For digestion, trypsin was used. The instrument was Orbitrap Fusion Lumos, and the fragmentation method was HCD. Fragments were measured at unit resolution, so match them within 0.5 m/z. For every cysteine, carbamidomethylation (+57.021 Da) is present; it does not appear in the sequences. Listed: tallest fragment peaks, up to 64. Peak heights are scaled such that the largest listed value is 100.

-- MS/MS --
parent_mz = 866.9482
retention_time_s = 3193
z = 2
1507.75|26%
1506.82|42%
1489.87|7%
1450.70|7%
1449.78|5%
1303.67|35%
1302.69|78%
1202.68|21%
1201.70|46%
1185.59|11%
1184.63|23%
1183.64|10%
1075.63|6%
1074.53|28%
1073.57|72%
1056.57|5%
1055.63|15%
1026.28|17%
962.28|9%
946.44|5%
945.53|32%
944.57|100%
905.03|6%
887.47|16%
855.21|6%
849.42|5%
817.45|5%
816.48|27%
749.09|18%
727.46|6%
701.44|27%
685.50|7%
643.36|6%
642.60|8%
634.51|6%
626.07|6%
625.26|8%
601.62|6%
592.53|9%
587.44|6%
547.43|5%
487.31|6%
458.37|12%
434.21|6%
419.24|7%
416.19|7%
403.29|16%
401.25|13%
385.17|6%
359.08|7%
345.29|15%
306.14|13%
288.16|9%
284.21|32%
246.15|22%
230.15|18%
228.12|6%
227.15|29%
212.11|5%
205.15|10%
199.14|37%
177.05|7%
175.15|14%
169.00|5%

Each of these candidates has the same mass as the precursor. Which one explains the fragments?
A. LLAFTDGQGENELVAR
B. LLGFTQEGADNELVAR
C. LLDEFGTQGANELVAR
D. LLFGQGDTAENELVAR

B, LLGFTQEGADNELVAR. b and y ions matched to peaks: 9 for A, 17 for B, 8 for C and 9 for D.

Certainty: 0.99
Annotation: 175.15 -> y1, 199.14 -> a2, 227.15 -> b2, 246.15 -> y2, 284.21 -> b3, 345.29 -> y3, 403.29 -> a4, 458.37 -> y4, 587.44 -> y5, 592.53 -> y11-H2O 2+, 601.62 -> y11 2+, 701.44 -> y6, 816.48 -> y7, 817.45 -> y7 iso1, 887.47 -> y8, 944.57 -> y9, 945.53 -> y9 iso1, 1055.63 -> y10-H2O, 1073.57 -> y10, 1074.53 -> y10 iso1, 1183.64 -> y11-H2O, 1184.63 -> y11-NH3, 1185.59 -> y11-NH3 iso1, 1201.70 -> y11, 1202.68 -> y11 iso1, 1302.69 -> y12, 1303.67 -> y12 iso1, 1449.78 -> y13, 1489.87 -> y14-NH3, 1506.82 -> y14, 1507.75 -> y14 iso1